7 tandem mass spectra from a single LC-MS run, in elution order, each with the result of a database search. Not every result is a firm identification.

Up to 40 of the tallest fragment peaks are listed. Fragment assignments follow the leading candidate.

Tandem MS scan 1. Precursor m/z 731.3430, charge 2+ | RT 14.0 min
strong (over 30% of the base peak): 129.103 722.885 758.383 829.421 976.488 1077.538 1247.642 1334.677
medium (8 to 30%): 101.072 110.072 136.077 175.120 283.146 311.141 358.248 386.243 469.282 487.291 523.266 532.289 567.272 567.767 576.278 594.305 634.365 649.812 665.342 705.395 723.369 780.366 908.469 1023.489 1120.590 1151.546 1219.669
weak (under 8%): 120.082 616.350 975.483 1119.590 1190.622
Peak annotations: 175.120 = y1+ +R | 523.266 = y4+ +SFN | 594.305 = y5+ +A | 665.342 = y6+ +A | 780.366 = y7+ +D | 908.469 = y8+ +K | 1023.489 = y9+ +D | 1151.546 = y10+ +Q | 576.278 = y10++ | 649.812 = y11++ +F | 311.141 = b2+ +YF | 567.272 = y10-H2O++ | 567.767 = y10-NH3++ | 283.146 = a2+ | 101.072 = immonium Q | 120.082 = immonium F | 136.077 = immonium Y
Proposed peptide: YFQDKDAASFNR - 0.99
Elemental formula: C65H92N18O21
Error: +2.1 ppm
Bonds covered: 9 of 11
Protein's organism: Acididesulfobacillus acetoxydans
Order not fixed by the main ion series: S9-N11
Likely interfering peptide: KSGLTFAPEAGTQR, charge 2, m/z 731.89; its peaks: 386.243 = b4+ | 487.291 = b5+ | 532.289 = y5+ | 705.395 = b7+ | 758.383 = y7+ | 829.421 = y8+ | 976.488 = y9+ | 1077.538 = y10+ | 1190.622 = y11+ | 1247.642 = y12+ | 1334.677 = y13+

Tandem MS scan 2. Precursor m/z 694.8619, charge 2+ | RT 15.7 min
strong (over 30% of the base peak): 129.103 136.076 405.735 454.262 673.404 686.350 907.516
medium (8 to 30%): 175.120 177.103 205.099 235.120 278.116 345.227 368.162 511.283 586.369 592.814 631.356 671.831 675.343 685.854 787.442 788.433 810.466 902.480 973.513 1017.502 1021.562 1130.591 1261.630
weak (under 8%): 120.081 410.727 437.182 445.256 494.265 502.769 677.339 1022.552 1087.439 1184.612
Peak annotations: 175.120 = y1+ +R | 345.227 = y3+ +AV | 586.369 = y5+ +QI | 673.404 = y6+ +S | 810.466 = y7+ +H | 405.735 = y7++ | 907.516 = y8+ +P | 454.262 = y8++ | 1021.562 = y9+ +N | 511.283 = y9++ | 1184.612 = y10+ +Y | 592.814 = y10++ | 205.099 = b2+ +GF | 368.162 = b3+ +Y | 445.256 = y8-H2O++ | 502.769 = y9-NH3++ | 177.103 = a2+ | 685.854 = prec-H2O++ | 686.350 = prec-NH3++ | 235.120 = internal PH | 278.116 = internal YN | 120.081 = immonium F | 136.076 = immonium Y
Proposed peptide: GFYNPHSQIAVR - 0.99
Elemental formula: C63H93N19O17
Error: +6.9 ppm
Bonds covered: 8 of 11
Protein's organism: Acididesulfobacillus acetoxydans
Order not fixed by the main ion series: G1-F2, Q8-I9, A10-V11
Likely interfering peptide: KMIDDGVATNLGR, charge 2, m/z 695.37; its peaks: 631.356 = y6+ | 787.442 = y8+ | 902.480 = y9+ | 1017.502 = y10+ | 1130.591 = y11+ | 1261.630 = y12+

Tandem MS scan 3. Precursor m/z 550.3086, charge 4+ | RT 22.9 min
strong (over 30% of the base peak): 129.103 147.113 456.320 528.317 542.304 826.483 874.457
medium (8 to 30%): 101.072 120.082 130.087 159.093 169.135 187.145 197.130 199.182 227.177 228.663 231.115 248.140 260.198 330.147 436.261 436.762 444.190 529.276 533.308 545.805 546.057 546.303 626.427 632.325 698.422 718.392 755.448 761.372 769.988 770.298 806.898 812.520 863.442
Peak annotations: 147.113 = y1+ +K | 260.198 = y2+ +I | 456.320 = y4+ +PV | 228.663 = y4++ | 626.427 = y6+ +GL | 129.103 = y1-H2O+ | 130.087 = y1-NH3+ | 806.898 = b14-NH3++ | 863.442 = b15-NH3++ | 101.072 = a1+ | 545.805 = prec-H2O++++ | 159.093 = immonium W | 546.057 = prec-H2O++++ iso1 | 546.303 = prec-H2O++++ iso2
Proposed peptide: QAIAHKDYEKTTWGLPVIK - 0.60

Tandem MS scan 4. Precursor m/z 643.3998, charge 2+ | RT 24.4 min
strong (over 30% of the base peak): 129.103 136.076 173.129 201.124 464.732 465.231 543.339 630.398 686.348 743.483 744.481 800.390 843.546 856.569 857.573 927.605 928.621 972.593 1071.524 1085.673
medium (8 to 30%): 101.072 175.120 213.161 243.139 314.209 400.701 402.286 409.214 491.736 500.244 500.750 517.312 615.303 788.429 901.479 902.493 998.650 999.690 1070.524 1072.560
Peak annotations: 175.120 = y1+ +R | 744.481 = y6+ | 843.546 = y7+ +V | 972.593 = y8+ +E | 1085.673 = y9+ +L | 543.339 = y9++ | 201.124 = b2+ +SI | 314.209 = b3+ +L | 173.129 = a2+
Proposed peptide: SILEVNKLTLR - 0.99
Elemental formula: C57H104N16O17
Error: +6.6 ppm
Bonds covered: 5 of 10
Protein's organism: Acididesulfobacillus acetoxydans
Order not fixed by the main ion series: S1-I2, N6-L10
Likely interfering peptide: LRSEEANQAALLLDRVK, charge 3, m/z 642.70; its peaks: 402.286 = y3+ | 517.312 = y4+ | 630.398 = y5+ | 686.348 = b6+ | 743.483 = y6+ | 800.390 = b7+ | 856.569 = y7+ | 927.605 = y8+ | 1070.524 = b10+

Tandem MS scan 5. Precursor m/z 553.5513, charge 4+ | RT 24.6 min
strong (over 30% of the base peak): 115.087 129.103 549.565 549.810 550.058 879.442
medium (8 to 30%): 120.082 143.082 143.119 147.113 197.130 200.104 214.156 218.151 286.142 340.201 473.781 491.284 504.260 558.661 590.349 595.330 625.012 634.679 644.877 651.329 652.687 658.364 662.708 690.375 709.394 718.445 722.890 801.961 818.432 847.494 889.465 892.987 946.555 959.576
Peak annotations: 147.113 = y1+ +K | 218.151 = y2+ +A | 818.432 = y7+ | 889.465 = y8+ +A | 722.890 = y13++ | 595.330 = y16+++ +PNK | 690.375 = y19+++ +GLD | 143.082 = b2+ +AA | 200.104 = b3+ +G | 129.103 = y1-H2O+ | 115.087 = a2+ | 286.142 = internal GLD | 340.201 = internal PNK | 120.082 = immonium F
Proposed peptide: AAGLDPNKPPLTFAEVEKDAK - 0.90
Elemental formula: C99H159N25O32
Error: +8.0 ppm
Bonds covered: 8 of 20
Protein's organism: Acididesulfobacillus acetoxydans
Order not fixed by the main ion series: L4-D5, P6-K8, P9-F13, E15-D19
Likely interfering peptide: QIANNAGKEGSVVVEKVLSSGK, charge 4, m/z 554.31; its peaks: 491.284 = y5+ | 590.349 = y6+ | 718.445 = y7+ | 847.494 = y8+

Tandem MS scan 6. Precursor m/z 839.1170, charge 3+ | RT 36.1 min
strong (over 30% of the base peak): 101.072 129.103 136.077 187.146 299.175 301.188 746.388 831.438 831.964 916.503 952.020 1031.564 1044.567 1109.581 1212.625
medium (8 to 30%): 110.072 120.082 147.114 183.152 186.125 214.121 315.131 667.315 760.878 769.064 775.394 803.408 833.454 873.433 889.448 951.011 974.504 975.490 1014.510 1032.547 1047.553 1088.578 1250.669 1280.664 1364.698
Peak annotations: 147.114 = y1+ +K | 301.188 = y3+ +PG | 746.388 = y7+ | 974.504 = y9+ +DL | 1250.669 = y11+ +YL | 1364.698 = y12+ +N | 831.438 = y15++ +LAL | 916.503 = y17++ +GL | 952.020 = y18++ +A | 1044.567 = y20++ +GQ | 299.175 = b3+ +LGQ | 129.103 = y1-H2O+ | 186.125 = y2-H2O+ | 667.315 = b7-NH3+ | 833.454 = prec-NH3+++ | 315.131 = internal GQE | 101.072 = immonium Q | 136.077 = immonium Y
Proposed peptide: LGQEGQAGLLALNYLDLSSRDPGK - 0.90
Elemental formula: C109H179N31O37
Error: +8.5 ppm
Bonds covered: 11 of 23
Protein's organism: Acididesulfobacillus acetoxydans
Order not fixed by the main ion series: L1-Q3, G5-Q6, G8-L9, L10-L12, Y14-L15, D16-L17, S18-D21, P22-G23

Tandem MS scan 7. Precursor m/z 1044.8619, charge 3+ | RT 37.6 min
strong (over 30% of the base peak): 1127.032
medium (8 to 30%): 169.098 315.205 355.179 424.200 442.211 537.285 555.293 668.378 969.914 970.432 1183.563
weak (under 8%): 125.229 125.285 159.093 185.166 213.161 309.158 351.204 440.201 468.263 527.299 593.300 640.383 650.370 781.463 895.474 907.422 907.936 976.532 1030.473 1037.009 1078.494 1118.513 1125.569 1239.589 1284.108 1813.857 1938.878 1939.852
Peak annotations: 315.205 = y3+ +PAK | 593.300 = y5+ +YD | 1125.569 = y10+ | 1239.589 = y11+ +N | 1813.857 = y16+ | 907.422 = y16++ | 1078.494 = y19++ +PNM | 1127.032 = y20++ +P | 1183.563 = y21++ +L | 213.161 = b2+ +IV | 1118.513 = y20-NH3++ | 185.166 = a2+ | 169.098 = internal PA | 309.158 = internal PPN | 355.179 = internal PAW | 440.201 = internal PPNM | 442.211 = internal PAWS | 555.293 = internal PAWSI | 668.378 = internal PAWSIL | 159.093 = immonium W
Proposed peptide: IVPAWSILPPNMPGYQENPSGYKYDPAK - 0.90
Elemental formula: C146H214N34O41S
Error: +6.8 ppm
Bonds covered: 9 of 27
Protein's organism: Acididesulfobacillus acetoxydans
Order not fixed by the main ion series: I1-V2, P3-I7, P10-M12, P13-E17, P19-K23, Y24-D25, P26-K28

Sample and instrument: The analysed material came from Acididesulfobacillus acetoxydans. Acididesulfobacillus acetoxydans, an acidophilic sulfate reducer, was grown with nitrate or sulfate as electron acceptor to find enzymes of dissimilatory nitrate reduction to ammonium. Comparative proteomics of four biological replicates per condition was performed. The sample: strain: DSM 29876; material: cells; medium: anoxic basal medium with glycerol and yeast extract; time: mid-exponential phase; treatment: nitrate as electron acceptor (20 mM nitrate). Protease for the digest: trypsin. MS2 spectra: HCD, acquired on Orbitrap Exploris 480.